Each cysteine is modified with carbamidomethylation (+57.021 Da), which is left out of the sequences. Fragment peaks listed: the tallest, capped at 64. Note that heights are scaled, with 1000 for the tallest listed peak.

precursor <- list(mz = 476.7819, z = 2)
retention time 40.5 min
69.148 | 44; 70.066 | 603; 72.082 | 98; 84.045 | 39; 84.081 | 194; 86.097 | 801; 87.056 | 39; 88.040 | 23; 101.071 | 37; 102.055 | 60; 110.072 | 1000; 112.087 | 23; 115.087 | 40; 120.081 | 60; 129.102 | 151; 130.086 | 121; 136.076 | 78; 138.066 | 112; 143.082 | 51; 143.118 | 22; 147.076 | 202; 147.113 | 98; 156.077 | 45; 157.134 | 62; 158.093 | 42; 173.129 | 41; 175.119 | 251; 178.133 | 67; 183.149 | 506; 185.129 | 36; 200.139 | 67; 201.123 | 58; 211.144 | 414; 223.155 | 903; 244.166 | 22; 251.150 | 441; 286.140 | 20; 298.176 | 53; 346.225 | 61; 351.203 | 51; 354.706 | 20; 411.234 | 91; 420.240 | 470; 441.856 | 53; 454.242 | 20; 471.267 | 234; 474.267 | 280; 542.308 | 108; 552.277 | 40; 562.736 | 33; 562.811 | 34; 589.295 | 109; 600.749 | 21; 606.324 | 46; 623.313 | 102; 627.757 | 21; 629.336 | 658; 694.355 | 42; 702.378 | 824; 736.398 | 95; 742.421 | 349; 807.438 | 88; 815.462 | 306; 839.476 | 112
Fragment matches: 175.119 [y1 +R] | 471.267 [y4 +PQA] | 542.308 [y5 +A] | 629.336 [y6 +S] | 742.421 [y7 +L] | 839.476 [y8 +P] | 420.240 [y8^2] | 211.144 [b2 +LP] | 158.093 [y1-17] | 454.242 [y4-17] | 411.234 [y8-18^2] | 183.149 [a2] | 173.129 [int. LS-28] | 201.123 [int. LS] | 298.176 [int. PLS] | 70.066 [imm(P)] | 84.045 [imm(Q-17)] | 86.097 [imm(L/I)] | 101.071 [imm(Q)] | 112.087 [imm(R-17)]
Interpretation: LPLSAPQAR
Assignment confidence: secure
Modifications: none
Elemental formula: C42H73N13O12
Error: -1.0 ppm
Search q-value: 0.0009
Observed mass: 951.549 Da
Stretches of unproven order: P6-A8

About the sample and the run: Species of origin: Methylocystis hydrogenophila. The sample: strain: SC2; material: cells. Digestion protease: trypsin. The instrument in this experiment was Q Exactive.